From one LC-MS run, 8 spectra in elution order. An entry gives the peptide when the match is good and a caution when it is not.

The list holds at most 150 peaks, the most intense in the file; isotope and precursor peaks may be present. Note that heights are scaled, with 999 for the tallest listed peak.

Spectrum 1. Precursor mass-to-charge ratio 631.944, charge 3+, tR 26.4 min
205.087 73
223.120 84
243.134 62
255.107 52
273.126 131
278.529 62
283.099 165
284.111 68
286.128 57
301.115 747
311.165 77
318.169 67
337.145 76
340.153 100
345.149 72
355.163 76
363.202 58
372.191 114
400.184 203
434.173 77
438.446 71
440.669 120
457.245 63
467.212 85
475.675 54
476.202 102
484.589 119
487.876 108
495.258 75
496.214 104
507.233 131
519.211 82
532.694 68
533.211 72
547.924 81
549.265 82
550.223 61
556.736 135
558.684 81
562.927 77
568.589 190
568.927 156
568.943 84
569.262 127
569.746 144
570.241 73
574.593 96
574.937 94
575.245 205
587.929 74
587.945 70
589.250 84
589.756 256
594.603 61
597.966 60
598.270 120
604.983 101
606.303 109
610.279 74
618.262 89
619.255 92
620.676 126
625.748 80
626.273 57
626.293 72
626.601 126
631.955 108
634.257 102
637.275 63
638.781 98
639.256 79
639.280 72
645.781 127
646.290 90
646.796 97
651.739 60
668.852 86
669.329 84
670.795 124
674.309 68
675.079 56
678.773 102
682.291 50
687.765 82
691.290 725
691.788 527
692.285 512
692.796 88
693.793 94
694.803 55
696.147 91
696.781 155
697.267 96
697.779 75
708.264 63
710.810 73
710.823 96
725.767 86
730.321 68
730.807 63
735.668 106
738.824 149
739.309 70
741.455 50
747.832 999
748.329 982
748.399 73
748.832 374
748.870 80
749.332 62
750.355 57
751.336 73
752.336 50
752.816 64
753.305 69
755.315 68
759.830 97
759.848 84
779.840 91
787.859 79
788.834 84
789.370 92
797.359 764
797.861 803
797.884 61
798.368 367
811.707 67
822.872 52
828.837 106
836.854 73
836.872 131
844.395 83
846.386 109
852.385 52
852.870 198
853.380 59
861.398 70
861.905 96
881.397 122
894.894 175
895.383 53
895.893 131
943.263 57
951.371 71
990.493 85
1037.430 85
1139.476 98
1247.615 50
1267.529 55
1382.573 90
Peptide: DGQVINETSQH(+57.02)HDDLE - 0.25; else DGQVINETSQHH(+57.02)DDLE - 0.25; else DGQVINETSQHHDDLE(+57.02) - 0.15; else DGQVINETSQHHD(+57.02)DLE - 0.05
Precursor neutral mass: 1892.810 Da
Peak identities, assuming the first:
  243.134 y2-H2O
  283.099 b3-H2O
  301.115 b3
  372.191 a4
  400.184 b4
  495.258 b5-H2O
  519.211 y8 2+
  569.746 y9 2+
  610.279 b6-NH3
  625.748 y10-NH3 2+
  626.273 prec-NH3 3+
  634.257 y10 2+
  682.291 y11-H2O 2+
  691.290 y11 2+
  691.788 y11 2+ isotope
  692.285 y11 2+ 2nd isotope
  693.793 b12-NH3 2+
  738.824 y12-H2O 2+
  739.309 y12-NH3 2+
  747.832 y12 2+
  748.329 y12 2+ isotope
  748.832 y12 2+ 2nd isotope
  749.332 y12 2+ 3rd isotope
  759.830 b13 2+
  788.834 y13-NH3 2+
  797.359 y13 2+
  797.861 y13 2+ isotope
  798.368 y13 2+ 2nd isotope
  852.385 y14-H2O 2+
  852.870 y14-NH3 2+
  861.398 y14 2+
  861.905 y14 2+ isotope
  881.397 y15-NH3 2+
  1037.430 y8
  1267.529 y10

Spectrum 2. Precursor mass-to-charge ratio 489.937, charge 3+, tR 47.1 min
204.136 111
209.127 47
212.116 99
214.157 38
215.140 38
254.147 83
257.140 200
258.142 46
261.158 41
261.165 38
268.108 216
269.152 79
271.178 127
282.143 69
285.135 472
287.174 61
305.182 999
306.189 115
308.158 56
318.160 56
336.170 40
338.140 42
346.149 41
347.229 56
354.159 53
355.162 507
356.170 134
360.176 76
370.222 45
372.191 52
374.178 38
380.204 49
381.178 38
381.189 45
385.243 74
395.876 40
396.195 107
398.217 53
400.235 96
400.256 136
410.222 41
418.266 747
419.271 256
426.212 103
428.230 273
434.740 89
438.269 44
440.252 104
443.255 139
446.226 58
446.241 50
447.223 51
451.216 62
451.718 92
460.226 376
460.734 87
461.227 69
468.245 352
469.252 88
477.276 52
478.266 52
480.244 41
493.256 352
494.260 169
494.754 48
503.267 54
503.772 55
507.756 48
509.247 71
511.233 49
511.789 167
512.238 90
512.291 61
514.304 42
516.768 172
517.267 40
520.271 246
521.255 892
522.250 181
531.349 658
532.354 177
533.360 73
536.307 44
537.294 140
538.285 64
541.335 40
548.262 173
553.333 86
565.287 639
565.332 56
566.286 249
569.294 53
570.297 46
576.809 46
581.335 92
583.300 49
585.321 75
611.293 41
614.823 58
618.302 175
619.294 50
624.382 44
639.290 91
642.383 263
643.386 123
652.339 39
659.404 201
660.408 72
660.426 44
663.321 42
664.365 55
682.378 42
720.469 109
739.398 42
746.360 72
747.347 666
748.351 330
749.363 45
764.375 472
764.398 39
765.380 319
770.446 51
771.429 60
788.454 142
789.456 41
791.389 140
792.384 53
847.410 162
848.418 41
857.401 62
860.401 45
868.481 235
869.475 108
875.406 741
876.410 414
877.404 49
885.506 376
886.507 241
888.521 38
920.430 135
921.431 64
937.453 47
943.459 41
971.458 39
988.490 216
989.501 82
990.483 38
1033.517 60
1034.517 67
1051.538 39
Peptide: (+57.02)-QLFHPEQLITGK - 0.30; else (+57.02)-QIFHPEQLITGK - 0.30
Precursor neutral mass: 1466.789 Da
Peak identities, assuming the first:
  204.136 y2
  215.140 int(IT)
  257.140 int(FH-CO)
  258.142 int(FH-CO) isotope
  261.158 int(LF)
  271.178 a2
  282.143 b2-NH3
  285.135 int(FH)
  287.174 y3-H2O
  305.182 y3
  306.189 y3 isotope
  355.162 int(PEQ)
  385.243 int(LITG)
  396.195 b6-H2O 2+
  398.217 int(LFH)
  400.256 y4-H2O
  418.266 y4
  419.271 y4 isotope
  428.230 b3-H2O
  434.740 y8-NH3 2+
  443.255 y8 2+
  446.241 b3
  460.226 b7-H2O 2+
  468.245 int(PEQL)
  469.252 int(PEQL) isotope
  503.267 y9-NH3 2+
  503.772 y9-NH3 2+ isotope
  511.233 int(FHPE)
  511.789 y9 2+
  512.291 y9 2+ isotope
  516.768 b8-H2O 2+
  517.267 b8-H2O 2+ isotope
  531.349 y5
  532.354 y5 isotope
  533.360 y5 2nd isotope
  565.287 b4-H2O
  566.286 b4-H2O isotope
  576.809 y10-NH3 2+
  581.335 int(PEQLI)
  583.300 b4
  585.321 y10 2+
  642.383 y6-NH3
  643.386 y6-NH3 isotope
  652.339 b11-H2O 2+
  659.404 y6
  660.408 y6 isotope
  663.321 b5-NH3
  682.378 int(PEQLIT)
  770.446 y7-H2O
  771.429 y7-NH3
  788.454 y7
  789.456 y7 isotope
  791.389 b6-H2O
  868.481 y8-NH3
  885.506 y8
  886.507 y8 isotope
  920.430 b7-NH3
  921.431 b7-NH3 isotope
  937.453 b7
  1033.517 b8-NH3
  1034.517 b8-NH3 isotope

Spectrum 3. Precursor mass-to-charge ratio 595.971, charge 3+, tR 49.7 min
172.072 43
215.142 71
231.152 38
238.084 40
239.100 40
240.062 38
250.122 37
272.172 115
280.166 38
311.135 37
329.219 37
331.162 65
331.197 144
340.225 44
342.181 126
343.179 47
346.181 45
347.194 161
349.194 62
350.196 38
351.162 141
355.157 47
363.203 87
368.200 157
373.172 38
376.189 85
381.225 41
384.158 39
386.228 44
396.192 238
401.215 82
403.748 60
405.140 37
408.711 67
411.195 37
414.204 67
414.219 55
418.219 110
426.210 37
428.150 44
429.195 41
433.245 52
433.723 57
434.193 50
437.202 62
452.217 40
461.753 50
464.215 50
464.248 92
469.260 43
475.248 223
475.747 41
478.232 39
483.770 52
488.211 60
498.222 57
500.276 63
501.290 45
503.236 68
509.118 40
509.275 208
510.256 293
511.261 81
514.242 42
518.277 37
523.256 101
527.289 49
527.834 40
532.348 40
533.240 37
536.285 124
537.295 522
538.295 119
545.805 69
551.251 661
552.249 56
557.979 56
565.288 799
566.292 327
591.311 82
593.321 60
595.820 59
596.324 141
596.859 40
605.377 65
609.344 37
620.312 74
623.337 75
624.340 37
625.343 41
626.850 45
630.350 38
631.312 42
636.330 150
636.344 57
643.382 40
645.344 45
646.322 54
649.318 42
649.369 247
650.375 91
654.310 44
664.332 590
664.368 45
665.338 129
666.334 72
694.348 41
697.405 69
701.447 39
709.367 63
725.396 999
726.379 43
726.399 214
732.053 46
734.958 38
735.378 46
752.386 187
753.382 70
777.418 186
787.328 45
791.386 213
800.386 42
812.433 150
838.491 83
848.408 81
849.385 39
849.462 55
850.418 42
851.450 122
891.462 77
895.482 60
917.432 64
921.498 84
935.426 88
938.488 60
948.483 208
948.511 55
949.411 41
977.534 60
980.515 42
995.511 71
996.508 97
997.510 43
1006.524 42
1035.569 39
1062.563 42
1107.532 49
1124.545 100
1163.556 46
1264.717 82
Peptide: (+57.02)-RFGFPEGSVELYAEK - 0.30
Precursor neutral mass: 1784.891 Da
Peak identities:
  347.194 y3
  373.172 int(EGSV)
  396.192 b6 2+
  418.219 b3
  510.256 y4
  511.261 y4 isotope
  537.295 a4
  538.295 a4 isotope
  565.288 b4
  566.292 b4 isotope
  623.337 y5
  624.340 y5 isotope
  752.386 y6
  753.382 y6 isotope
  791.386 b6
  848.408 b7
  851.450 y7
  917.432 b8-H2O
  935.426 b8
  938.488 y8
  995.511 y9
  1107.532 y10-NH3
  1124.545 y10
  1163.556 b10

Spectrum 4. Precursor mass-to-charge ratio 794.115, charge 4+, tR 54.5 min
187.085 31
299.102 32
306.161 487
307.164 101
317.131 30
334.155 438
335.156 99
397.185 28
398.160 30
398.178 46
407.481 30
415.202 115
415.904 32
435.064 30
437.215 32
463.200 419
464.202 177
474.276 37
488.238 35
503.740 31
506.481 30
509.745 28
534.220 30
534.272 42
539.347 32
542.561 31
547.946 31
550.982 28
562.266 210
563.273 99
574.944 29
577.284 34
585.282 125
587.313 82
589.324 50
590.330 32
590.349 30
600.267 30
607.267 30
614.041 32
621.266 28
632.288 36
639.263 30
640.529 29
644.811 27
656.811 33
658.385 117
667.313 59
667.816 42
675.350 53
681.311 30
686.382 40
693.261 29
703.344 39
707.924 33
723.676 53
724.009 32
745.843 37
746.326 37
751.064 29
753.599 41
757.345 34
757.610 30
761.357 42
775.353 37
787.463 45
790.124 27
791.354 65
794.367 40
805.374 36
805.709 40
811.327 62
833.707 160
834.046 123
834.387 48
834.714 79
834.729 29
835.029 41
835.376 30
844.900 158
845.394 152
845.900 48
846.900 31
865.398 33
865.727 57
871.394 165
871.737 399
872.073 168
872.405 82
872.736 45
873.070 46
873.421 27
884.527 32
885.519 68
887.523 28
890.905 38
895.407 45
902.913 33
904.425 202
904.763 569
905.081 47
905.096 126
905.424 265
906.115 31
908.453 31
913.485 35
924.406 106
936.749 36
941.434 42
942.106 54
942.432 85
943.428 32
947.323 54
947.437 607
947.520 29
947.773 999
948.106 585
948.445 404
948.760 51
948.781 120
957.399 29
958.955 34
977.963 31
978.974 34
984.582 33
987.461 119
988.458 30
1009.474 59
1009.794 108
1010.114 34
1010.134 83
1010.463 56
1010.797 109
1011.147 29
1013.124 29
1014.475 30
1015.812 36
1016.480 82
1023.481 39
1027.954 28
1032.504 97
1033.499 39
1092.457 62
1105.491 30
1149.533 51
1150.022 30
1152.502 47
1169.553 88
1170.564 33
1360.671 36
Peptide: FWEVISDEH(+57.02)GIDPTGTYHGDSDLQLER - 0.50; else FWEVISD(+57.02)EHGIDPTGTYHGDSDLQLER - 0.15; else FWEVISDE(+57.02)HGIDPTGTYHGDSDLQLER - 0.10
Precursor neutral mass: 3172.431 Da
Peak identities, assuming the first:
  306.161 a2
  307.164 a2 isotope
  334.155 b2
  335.156 b2 isotope
  463.200 b3
  464.202 b3 isotope
  488.238 y8 2+
  534.272 a4
  562.266 b4
  563.273 b4 isotope
  585.282 y10 2+
  658.385 y5
  675.350 b5
  745.843 y13 2+
  757.345 y26 4+
  833.707 y22 3+
  834.046 y22 3+ isotope
  834.387 y22 3+ 2nd isotope
  834.714 y22 3+ 3rd isotope
  834.729 y22 3+ 3rd isotope
  844.900 y15 2+
  845.394 y15 2+ isotope
  845.900 y15 2+ 2nd isotope
  871.394 y23 3+
  904.425 y24 3+
  904.763 y24 3+ isotope
  905.096 y24 3+ 2nd isotope
  905.424 y24 3+ 3rd isotope
  947.437 y25 3+
  947.773 y25 3+ isotope
  948.106 y25 3+ 2nd isotope
  948.445 y25 3+ 3rd isotope
  958.955 y17 2+
  987.461 y18 2+
  1009.474 y26 3+
  1014.475 y9-H2O
  1032.504 y9
  1033.499 y9 isotope
  1169.553 y10
  1170.564 y10 isotope

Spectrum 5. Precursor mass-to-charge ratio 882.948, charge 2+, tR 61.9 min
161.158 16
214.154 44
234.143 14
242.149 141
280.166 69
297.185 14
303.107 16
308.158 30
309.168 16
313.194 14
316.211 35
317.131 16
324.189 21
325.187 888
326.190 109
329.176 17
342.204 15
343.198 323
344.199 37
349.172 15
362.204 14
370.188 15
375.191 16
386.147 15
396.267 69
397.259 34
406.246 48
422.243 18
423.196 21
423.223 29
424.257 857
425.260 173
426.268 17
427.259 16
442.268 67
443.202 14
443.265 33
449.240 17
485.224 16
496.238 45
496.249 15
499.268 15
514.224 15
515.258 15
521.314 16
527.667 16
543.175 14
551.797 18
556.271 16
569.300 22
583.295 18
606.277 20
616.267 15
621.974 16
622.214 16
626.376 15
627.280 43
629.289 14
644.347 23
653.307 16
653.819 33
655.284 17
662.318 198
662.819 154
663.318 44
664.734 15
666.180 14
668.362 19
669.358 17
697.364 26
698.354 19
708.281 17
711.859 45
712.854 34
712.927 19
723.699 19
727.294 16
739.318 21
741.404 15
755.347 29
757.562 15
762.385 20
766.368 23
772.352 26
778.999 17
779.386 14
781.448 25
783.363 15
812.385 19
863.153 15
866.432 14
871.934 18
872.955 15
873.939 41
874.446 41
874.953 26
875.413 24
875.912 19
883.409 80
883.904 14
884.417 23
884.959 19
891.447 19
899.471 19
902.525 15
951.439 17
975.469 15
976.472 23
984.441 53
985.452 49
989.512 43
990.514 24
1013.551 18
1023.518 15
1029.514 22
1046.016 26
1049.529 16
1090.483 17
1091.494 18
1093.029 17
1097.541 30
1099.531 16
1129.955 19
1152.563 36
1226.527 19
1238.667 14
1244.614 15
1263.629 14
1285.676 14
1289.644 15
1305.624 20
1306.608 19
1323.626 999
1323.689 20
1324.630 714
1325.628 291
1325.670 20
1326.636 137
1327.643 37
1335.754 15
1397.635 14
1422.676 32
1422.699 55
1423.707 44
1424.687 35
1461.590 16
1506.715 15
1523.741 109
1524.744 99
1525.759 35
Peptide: (+57.02)-ALTVPELTQQMFDSK - 0.70
Precursor neutral mass: 1763.881 Da
Peak identities:
  214.154 a2
  234.143 y2
  242.149 b2
  325.187 b3-H2O
  326.190 b3-H2O isotope
  343.198 b3
  344.199 b3 isotope
  349.172 y3
  424.257 b4-H2O
  425.260 b4-H2O isotope
  442.268 b4
  496.238 y4
  521.314 b5-H2O
  627.280 y5
  653.307 y11-H2O 2+
  662.318 y11 2+
  662.819 y11 2+ isotope
  663.318 y11 2+ 2nd isotope
  668.362 b6
  711.859 y12 2+
  755.347 y6
  762.385 y13 2+
  781.448 b7
  873.939 prec-H2O 2+
  874.446 prec-H2O 2+ isotope
  874.953 prec-H2O 2+ 2nd isotope
  984.441 y8
  985.452 y8 isotope
  1097.541 y9
  1305.624 y11-H2O
  1306.608 y11-NH3
  1323.626 y11
  1324.630 y11 isotope
  1325.628 y11 2nd isotope
  1326.636 y11 3rd isotope
  1422.699 y12
  1423.707 y12 isotope
  1506.715 y13-NH3
  1523.741 y13
  1524.744 y13 isotope
  1525.759 y13 2nd isotope

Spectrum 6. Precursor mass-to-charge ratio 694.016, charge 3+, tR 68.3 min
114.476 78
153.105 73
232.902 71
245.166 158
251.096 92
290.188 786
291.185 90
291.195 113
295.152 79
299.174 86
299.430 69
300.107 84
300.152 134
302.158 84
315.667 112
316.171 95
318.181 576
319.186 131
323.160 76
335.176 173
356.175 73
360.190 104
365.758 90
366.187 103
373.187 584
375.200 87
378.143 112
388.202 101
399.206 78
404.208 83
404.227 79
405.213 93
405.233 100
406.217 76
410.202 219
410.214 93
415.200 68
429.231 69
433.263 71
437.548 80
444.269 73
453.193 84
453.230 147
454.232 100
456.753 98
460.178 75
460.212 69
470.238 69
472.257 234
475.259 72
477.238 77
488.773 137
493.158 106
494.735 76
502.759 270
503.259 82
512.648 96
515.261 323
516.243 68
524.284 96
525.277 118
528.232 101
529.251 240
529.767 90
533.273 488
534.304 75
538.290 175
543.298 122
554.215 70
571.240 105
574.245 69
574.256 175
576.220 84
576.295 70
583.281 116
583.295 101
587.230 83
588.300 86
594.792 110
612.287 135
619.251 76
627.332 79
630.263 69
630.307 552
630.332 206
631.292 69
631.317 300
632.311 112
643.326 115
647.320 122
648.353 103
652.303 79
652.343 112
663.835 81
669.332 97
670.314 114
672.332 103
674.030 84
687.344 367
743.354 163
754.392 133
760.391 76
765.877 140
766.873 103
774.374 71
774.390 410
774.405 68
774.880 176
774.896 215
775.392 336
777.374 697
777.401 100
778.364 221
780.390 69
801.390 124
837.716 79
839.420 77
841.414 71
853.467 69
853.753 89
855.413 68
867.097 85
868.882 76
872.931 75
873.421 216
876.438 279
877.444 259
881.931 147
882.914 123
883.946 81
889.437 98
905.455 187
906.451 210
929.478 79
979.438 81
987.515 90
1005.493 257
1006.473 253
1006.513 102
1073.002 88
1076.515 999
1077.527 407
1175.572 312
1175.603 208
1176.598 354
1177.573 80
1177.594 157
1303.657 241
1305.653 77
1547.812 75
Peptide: (+57.02)-FLSQPFQVAEVFTGHMGK - 0.70
Precursor neutral mass: 2079.026 Da
Peak identities:
  290.188 a2
  299.174 int(QVA)
  318.181 b2
  319.186 b2 isotope
  335.176 y3
  373.187 int(QPF)
  405.213 b3
  472.257 int(PFQV)
  477.238 int(EVFT)
  494.735 y9-NH3 2+
  515.261 b4-H2O
  516.243 b4-NH3
  529.251 y5
  529.767 y10-H2O 2+
  533.273 b4
  543.298 int(PFQVA)
  588.300 y11 2+
  612.287 y6-H2O
  630.307 y6
  630.332 b5
  643.326 y12-H2O 2+
  765.877 y14-NH3 2+
  774.390 y14 2+
  774.896 y14 2+ isotope
  775.392 y14 2+ 2nd isotope
  777.374 y7
  777.401 b6
  872.931 y16-H2O 2+
  873.421 b15 2+
  876.438 y8
  877.444 y8 isotope
  881.931 y16 2+
  905.455 b7
  906.451 b7 isotope
  929.478 y17-H2O 2+
  987.515 b8-NH3
  1005.493 y9
  1076.515 y10
  1077.527 y10 isotope
  1175.603 y11
  1303.657 b11

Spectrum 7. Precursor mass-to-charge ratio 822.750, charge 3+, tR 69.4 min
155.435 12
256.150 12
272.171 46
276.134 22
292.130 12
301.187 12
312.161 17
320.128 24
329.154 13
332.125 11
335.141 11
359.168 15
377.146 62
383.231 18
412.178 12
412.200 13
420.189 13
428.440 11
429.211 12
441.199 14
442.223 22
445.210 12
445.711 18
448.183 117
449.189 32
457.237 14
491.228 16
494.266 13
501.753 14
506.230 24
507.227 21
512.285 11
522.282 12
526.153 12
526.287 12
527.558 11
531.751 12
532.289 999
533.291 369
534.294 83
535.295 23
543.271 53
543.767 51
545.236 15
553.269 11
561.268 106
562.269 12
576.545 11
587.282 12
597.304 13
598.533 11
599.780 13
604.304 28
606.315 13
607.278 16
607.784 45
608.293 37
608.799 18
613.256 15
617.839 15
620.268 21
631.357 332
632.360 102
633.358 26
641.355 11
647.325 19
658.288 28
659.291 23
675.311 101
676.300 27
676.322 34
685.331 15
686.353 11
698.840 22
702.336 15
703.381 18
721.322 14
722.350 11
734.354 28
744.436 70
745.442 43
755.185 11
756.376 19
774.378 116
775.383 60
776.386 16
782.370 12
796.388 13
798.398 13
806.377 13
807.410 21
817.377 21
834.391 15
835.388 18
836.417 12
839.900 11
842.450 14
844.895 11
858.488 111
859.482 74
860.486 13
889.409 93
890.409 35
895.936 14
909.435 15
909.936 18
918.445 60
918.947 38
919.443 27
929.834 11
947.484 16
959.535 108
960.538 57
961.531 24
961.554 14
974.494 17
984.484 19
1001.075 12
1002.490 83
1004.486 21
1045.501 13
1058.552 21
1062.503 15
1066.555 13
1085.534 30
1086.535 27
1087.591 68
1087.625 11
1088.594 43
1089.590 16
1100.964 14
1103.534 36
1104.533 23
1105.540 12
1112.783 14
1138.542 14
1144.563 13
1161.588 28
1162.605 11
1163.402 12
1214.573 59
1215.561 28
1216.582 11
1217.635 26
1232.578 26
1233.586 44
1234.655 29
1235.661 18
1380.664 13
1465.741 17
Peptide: (+57.02)-FDGALNVDLTEFQTNLVPYPR - 0.55; else FD(+57.02)GALNVDLTEFQTNLVPYPR - 0.10
Precursor neutral mass: 2465.228 Da
Peak identities, assuming the first:
  272.171 y2
  276.134 int(FQ)
  292.130 a2
  320.128 b2
  377.146 b3
  420.189 a4
  448.183 b4
  449.189 b4 isotope
  491.228 int(FQTN)
  532.289 y4
  533.291 y4 isotope
  534.294 y4 2nd isotope
  535.295 y4 3rd isotope
  561.268 b5
  562.269 b5 isotope
  617.839 y10 2+
  631.357 y5
  632.360 y5 isotope
  633.358 y5 2nd isotope
  658.288 b6-NH3
  659.291 b6-NH3 isotope
  675.311 b6
  744.436 y6
  745.442 y6 isotope
  756.376 b7-H2O
  774.378 b7
  775.383 b7 isotope
  776.386 b7 2nd isotope
  858.488 y7
  889.409 b8
  890.409 b8 isotope
  959.535 y8
  960.538 y8 isotope
  974.494 a9
  984.484 b9-H2O
  1002.490 b9
  1085.534 b10-H2O
  1086.535 b10-H2O isotope
  1087.591 y9
  1088.594 y9 isotope
  1089.590 y9 2nd isotope
  1103.534 b10
  1104.533 b10 isotope
  1105.540 b10 2nd isotope
  1214.573 b11-H2O
  1215.561 b11-NH3
  1217.635 y10-NH3
  1232.578 b11
  1234.655 y10
  1235.661 y10 isotope

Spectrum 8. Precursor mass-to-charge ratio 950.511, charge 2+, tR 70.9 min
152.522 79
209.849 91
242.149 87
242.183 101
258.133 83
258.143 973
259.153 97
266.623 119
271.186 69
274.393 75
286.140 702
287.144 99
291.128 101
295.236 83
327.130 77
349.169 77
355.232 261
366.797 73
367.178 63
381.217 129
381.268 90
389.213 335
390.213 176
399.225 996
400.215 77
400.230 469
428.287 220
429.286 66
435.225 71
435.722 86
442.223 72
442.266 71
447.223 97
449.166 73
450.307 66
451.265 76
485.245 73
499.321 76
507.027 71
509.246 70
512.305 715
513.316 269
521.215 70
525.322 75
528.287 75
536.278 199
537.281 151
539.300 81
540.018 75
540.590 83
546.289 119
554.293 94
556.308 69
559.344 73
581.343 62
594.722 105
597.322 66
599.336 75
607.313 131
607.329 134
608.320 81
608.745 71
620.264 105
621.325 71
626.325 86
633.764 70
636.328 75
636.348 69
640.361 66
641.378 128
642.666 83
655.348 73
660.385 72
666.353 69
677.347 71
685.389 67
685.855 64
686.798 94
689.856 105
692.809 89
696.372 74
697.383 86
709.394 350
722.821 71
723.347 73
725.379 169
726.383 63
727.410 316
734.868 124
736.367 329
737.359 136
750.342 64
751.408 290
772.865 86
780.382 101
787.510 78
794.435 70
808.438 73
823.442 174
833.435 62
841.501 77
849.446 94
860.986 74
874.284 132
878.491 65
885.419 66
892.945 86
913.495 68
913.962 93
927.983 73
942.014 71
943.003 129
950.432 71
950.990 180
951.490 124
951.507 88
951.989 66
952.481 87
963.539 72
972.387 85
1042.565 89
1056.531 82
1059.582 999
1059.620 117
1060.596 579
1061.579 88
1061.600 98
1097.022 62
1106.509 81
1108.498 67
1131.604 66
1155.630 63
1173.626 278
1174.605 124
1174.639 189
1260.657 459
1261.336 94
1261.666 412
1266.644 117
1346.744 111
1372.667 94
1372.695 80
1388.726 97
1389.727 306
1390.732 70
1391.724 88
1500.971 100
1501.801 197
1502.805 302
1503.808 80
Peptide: (+57.02)-DIILQSNPLLEAFGNAK - 0.70; else D(+57.02)IILQSNPLLEAFGNAK - 0.05
Precursor neutral mass: 1899.007 Da
Peak identities, assuming the first:
  242.149 int(LQ)
  258.143 a2
  286.140 b2
  287.144 b2 isotope
  355.232 int(ILQ)
  381.217 b3-H2O
  389.213 y4
  390.213 y4 isotope
  399.225 b3
  400.230 b3 isotope
  442.266 int(ILQS)
  512.305 b4
  536.278 y5
  607.313 y6
  608.320 y6 isotope
  640.361 b5
  685.855 y13-H2O 2+
  709.394 b6-H2O
  727.410 b6
  736.367 y7
  751.408 y14 2+
  823.442 b7-H2O
  849.446 y8
  942.014 prec-NH3 2+
  1042.565 y10-NH3
  1059.582 y10
  1155.630 y11-H2O
  1173.626 y11
  1174.639 y11 isotope
  1260.657 y12
  1261.666 y12 isotope
  1346.744 b12-H2O
  1388.726 y13
  1501.801 y14
  1502.805 y14 isotope
  1503.808 y14 2nd isotope

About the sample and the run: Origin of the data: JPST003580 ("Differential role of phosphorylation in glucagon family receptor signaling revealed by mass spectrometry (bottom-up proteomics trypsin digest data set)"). In terms of species, the sample is from Homo sapiens. The study asks which C-terminal tail residues of glucagon-family class B1 GPCRs (GCGR, GIPR, GLP-1R) become phosphorylated after agonist stimulation. In this bottom-up dataset, HEK293-derived cells transiently expressing FLAG-tagged GCGR or GIPR were stimulated for 10 min with 1 µM native peptide agonist or DMSO vehicle. In a further GCGR experiment, cells were treated with a biotinylated agonist or antagonist and the receptor was enriched on streptavidin. Receptors were immunoprecipitated or enriched and digested with trypsin for phosphopeptide quantification. Recorded for this sample: strain: FreeStyle 293-F; material: cells; treatment: glucagon (1-29); dose: 1 µM; time: 10 min. Digestion was done with trypsin.